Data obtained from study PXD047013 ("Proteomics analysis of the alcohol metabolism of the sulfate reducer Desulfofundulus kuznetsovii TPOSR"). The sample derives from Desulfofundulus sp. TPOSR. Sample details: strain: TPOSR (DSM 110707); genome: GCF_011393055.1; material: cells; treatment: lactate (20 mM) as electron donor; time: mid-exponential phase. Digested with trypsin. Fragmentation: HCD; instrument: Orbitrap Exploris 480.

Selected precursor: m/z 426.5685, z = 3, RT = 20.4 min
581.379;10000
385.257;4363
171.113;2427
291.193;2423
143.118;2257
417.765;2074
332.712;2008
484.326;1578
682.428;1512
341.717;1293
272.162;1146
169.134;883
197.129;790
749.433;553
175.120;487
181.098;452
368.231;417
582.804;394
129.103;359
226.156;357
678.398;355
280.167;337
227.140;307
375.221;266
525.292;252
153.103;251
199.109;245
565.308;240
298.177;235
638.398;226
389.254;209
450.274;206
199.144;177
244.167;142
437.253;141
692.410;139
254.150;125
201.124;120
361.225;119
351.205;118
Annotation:
y(1) +R	175.12
y(3) +YV	437.25
y(4) +Q	565.31
y(5) +L	678.40
y(6) +A	749.43
y(6)(2+)	375.22
y(9)(2+) +GDK	525.29
y(10)(2+) +D	582.80
a(2)	201.12
Rank 1: LDGDKALQYVR
ID confidence: 90%
Modifications: none; Elemental formula: C56H92N16O18; Neutral mass: 1276.684 Da; Residues the ladder does not order: G3-K5, Y9-V10
Apparently also in the isolation window: GLTPVPIR [z=2] - b(2) 171.11, b(3) 272.16, y(3) 385.26, y(4) 484.33, y(5) 581.38, y(6) 682.43